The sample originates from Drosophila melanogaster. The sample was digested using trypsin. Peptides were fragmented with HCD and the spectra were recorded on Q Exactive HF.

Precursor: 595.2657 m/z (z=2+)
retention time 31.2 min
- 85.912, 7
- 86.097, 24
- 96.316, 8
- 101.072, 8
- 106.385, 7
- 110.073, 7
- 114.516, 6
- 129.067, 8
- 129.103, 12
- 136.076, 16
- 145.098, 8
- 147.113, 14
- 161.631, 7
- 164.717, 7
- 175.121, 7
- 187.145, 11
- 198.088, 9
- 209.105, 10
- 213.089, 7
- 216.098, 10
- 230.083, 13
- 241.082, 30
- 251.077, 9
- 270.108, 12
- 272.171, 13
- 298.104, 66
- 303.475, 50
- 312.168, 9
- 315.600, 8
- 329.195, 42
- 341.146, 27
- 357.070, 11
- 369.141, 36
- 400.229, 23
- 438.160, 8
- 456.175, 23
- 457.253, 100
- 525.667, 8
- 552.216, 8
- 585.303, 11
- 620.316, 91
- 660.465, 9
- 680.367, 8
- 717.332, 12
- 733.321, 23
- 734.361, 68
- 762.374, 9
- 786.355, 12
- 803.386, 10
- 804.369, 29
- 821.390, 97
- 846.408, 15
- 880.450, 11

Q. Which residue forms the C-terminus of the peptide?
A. Arginine, written R.

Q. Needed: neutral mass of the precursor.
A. The calculation (m/z − 1.00728) × 2 returns 1188.517 Da.

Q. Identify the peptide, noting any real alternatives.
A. [Gln->pyro-Glu]-QEGASNYGAGPR
Confidence in the match: firm, 99%

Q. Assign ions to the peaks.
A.
Q immonium	101.072
int. GA	129.067
Y immonium	136.076
y1	175.121
int. GAS-H2O	198.088
a2	213.089
int. GAS	216.098
b2	241.082
a3	270.108
y2	272.171
b3	298.104
y3-NH3	312.168
y3	329.195
a4	341.146
b4	369.141
y4	400.229
b5-H2O	438.160
b5	456.175
y5	457.253
y6	620.316
y7-NH3	717.332
y7	734.361
y8-H2O	803.386
y8-NH3	804.369
y8	821.390

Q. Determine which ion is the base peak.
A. You are looking at y5 at m/z 457.253, which corresponds to the last 5 residues (GAGPR), charge 1+.